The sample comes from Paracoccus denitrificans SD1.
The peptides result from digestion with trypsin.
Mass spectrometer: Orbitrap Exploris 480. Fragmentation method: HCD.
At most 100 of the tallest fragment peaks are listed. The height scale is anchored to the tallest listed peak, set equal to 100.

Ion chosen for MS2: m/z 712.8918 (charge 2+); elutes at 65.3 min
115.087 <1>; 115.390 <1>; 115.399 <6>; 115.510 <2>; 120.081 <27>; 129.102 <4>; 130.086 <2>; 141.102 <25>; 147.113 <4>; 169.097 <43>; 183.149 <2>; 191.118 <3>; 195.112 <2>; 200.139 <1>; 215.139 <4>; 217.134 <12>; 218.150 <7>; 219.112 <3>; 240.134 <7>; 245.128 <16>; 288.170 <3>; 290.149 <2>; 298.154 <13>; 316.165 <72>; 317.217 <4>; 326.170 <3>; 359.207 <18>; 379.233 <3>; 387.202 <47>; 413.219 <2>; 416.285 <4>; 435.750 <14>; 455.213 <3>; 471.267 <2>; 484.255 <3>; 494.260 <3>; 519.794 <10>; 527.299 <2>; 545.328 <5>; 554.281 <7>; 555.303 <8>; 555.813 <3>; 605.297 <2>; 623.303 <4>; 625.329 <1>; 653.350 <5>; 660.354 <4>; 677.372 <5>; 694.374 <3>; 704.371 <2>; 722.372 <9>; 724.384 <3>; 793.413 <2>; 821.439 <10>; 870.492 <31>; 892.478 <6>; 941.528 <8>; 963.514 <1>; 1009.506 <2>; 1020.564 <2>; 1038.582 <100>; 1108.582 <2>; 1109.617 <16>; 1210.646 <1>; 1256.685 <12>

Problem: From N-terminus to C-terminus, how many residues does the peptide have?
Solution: Length: 14 residues.

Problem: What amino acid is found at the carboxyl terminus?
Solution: Residue: lysine (K).

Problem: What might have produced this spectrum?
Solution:
#1 APFAPAPIDEVVAK | high, 99%

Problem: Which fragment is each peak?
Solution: 120.08 immonium F | 129.10 y1-H2O | 130.09 y1-NH3 | 141.10 a2 | 147.11 y1 | 169.10 b2 | 191.12 internal FA-CO | 200.14 y2-H2O | 217.13 internal PF-CO | 218.15 y2 | 219.11 internal FA | 240.13 internal APA | 245.13 internal PF | 288.17 a3 | 298.15 b3-H2O | 316.17 b3 | 317.22 y3 | 326.17 internal PID | 359.21 a4 | 379.23 internal PAPI | 387.20 b4 | 413.22 internal PFAP | 416.29 y4 | 435.75 y8²⁺ | 455.21 internal PIDE | 471.27 y9²⁺ | 484.26 b5 | 494.26 internal PAPID | 519.79 y10²⁺ | 545.33 y5 | 554.28 internal PIDEV | 623.30 internal PAPIDE | 653.35 internal PIDEVV | 660.35 y6 | 677.37 y13²⁺ | 870.49 y8 | 941.53 y9 | 1009.51 b10 | 1020.56 y10-H2O | 1038.58 y10 | 1109.62 y11 | 1256.69 y12

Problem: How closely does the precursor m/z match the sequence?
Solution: m/z (calc) = 712.8928; error = -1.5 ppm.

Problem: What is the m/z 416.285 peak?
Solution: The ion y4 accounts for m/z 416.285: the last 4 residues (VVAK), charge 1+.